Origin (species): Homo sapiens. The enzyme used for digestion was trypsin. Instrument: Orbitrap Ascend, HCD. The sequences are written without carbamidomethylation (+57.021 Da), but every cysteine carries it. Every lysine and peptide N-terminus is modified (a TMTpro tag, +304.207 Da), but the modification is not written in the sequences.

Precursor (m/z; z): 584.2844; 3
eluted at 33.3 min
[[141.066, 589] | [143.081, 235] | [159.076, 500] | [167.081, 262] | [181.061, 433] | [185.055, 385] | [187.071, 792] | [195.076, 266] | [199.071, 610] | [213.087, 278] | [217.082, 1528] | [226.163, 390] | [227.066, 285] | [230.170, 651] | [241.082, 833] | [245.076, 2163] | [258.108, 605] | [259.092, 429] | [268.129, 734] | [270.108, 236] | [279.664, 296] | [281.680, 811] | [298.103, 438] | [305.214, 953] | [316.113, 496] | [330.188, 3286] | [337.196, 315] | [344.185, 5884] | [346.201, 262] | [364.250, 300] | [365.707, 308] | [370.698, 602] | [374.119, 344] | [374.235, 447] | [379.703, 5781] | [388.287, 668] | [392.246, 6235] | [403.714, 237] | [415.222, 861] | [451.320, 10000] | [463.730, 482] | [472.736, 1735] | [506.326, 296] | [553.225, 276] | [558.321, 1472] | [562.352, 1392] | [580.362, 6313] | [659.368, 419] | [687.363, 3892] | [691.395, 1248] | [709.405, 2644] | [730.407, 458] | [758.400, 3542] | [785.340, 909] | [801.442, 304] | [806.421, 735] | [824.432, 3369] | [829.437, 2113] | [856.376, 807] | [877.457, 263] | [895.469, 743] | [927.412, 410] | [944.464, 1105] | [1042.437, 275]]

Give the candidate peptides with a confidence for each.
SPS(ph)EAADEEK [0.90]; alternatively S(ph)PSEAADEEK [0.05]
The site of the modification is ambiguous.

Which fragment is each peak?
mz,ion
451.320,y1
580.362,y2
392.246,b1
687.363,b4-H3PO4
758.400,b5-H3PO4
824.432,y4
709.405,y3
245.076,int. DE
829.437,b6-H3PO4
217.082,int. DE-CO
558.321,b3-H3PO4
562.352,y2-H2O
691.395,y3-H2O
944.464,b7-H3PO4
305.214,cleaved tag
785.340,b4
241.082,int. EE-H2O
281.680,y2-H2O²⁺
856.376,b5
187.071,int. AD
895.469,y5
806.421,y4-H2O
258.108,int. AAD
159.076,int. AD-CO
316.113,int. ADE
298.103,int. ADE-H2O
259.092,int. EE
927.412,b6
226.163,y1²⁺
374.119,int. DEE
364.250,a1
227.066,int. DE-H2O
1042.437,b7
877.457,y5-H2O
346.201,y3-H2O²⁺
403.714,y4-H2O²⁺
143.081,int. AA